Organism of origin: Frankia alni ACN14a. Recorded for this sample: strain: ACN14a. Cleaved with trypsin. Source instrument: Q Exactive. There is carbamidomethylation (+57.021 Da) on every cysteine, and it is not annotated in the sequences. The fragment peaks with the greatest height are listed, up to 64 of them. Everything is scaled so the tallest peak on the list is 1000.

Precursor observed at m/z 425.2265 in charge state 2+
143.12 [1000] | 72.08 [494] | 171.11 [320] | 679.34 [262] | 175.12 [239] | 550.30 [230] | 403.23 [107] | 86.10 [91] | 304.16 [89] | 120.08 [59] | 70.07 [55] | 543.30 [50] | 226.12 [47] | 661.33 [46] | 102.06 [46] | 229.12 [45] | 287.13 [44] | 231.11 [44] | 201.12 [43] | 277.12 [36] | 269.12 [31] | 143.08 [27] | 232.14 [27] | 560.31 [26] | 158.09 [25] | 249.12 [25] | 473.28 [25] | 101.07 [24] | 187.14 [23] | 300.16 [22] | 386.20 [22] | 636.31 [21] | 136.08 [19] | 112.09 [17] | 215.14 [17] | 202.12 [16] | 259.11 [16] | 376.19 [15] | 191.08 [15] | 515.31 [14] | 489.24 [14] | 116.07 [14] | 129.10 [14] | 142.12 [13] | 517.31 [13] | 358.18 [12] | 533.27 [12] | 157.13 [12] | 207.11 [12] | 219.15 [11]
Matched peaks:
175.12  y1
304.16  y2
403.23  y3
550.30  y4
679.34  y5
171.11  b2
300.16  b3
158.09  y1-NH3
287.13  y2-NH3
386.20  y3-NH3
533.27  y4-NH3
661.33  y5-H2O
143.12  a2
201.12  internal VE-CO
229.12  internal VE
249.12  internal EF-CO
259.11  internal EF-H2O
277.12  internal EF
358.18  internal VEF-H2O
376.19  internal VEF
72.08  Imm-V
102.06  Imm-E
112.09  Imm-R-NH3
120.08  Imm-F
Interpretation: AVEFVER
ID confidence: 99%
Alternatives: nothing close
Mods: none
Molecular formula: C38H60N10O12
Calculated mass: 848.4392 Da
Precursor error: -0.9 ppm
Explained intensity: 83%
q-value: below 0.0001
Protein's organism: Frankia alni
Order not fixed by the main ion series: A1-V2